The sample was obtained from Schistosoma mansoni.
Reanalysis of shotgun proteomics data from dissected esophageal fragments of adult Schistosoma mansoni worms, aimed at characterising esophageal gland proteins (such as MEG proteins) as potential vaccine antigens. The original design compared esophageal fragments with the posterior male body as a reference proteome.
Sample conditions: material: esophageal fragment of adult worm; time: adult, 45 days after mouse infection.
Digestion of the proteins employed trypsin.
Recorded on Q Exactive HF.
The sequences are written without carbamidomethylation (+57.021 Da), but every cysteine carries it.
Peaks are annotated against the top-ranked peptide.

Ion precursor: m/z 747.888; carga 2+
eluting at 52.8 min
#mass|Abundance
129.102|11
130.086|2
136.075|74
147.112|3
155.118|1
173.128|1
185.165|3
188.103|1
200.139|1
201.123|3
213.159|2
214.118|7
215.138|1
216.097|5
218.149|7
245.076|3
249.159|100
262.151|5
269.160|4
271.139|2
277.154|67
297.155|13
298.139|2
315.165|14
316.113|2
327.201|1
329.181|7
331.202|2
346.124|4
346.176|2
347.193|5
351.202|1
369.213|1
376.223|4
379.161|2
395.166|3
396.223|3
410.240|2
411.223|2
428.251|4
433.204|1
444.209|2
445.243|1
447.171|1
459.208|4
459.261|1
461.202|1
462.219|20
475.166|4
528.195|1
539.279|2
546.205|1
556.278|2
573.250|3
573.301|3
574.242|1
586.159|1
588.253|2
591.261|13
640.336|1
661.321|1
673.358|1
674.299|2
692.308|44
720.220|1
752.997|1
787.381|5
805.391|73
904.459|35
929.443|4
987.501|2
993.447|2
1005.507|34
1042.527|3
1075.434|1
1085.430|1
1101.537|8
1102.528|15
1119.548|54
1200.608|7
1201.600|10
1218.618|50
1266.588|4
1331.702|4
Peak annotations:
ion	m/z
y1	147.112
y2	218.149
y3	347.193
y4	462.219
y5	591.261
y6	692.308
y7	805.391
y8	904.459
y9	1005.507
y10	1119.548
y11	1218.618
y12	1331.702
b2	277.154
b3	376.223
y1-H2O	129.102
y1-NH3	130.086
y2-H2O	200.139
y2-NH3	201.123
y3-H2O	329.181
y4-H2O	444.209
y5-H2O	573.250
y6-H2O	674.299
y7-H2O	787.381
y9-H2O	987.501
y10-H2O	1101.537
y10-NH3	1102.528
y11-H2O	1200.608
y11-NH3	1201.600
b5-H2O	573.301
b6-NH3	673.358
a2	249.159
internal LV-CO	185.165
internal NT-CO	188.103
internal LV	213.159
internal VN	214.118
internal LT	215.138
internal NT	216.097
internal ED	245.076
internal VNT-H2O	297.155
internal VNT	315.165
internal DEA	316.113
internal LVN	327.201
internal TED	346.124
internal LVNT	428.251
internal LTED	459.208
internal TEDE	475.166
immonium Y	136.075
Candidates, best first:
  YLVNTVLTEDEAK, probability 0.99
PTMs: none; Intensity explained: 92%; From protein: Cytochrome C1, putative (G4LZ24); Position in protein: 100-112; Protein's organism: Schistosoma mansoni; Order not fixed by the main ion series: none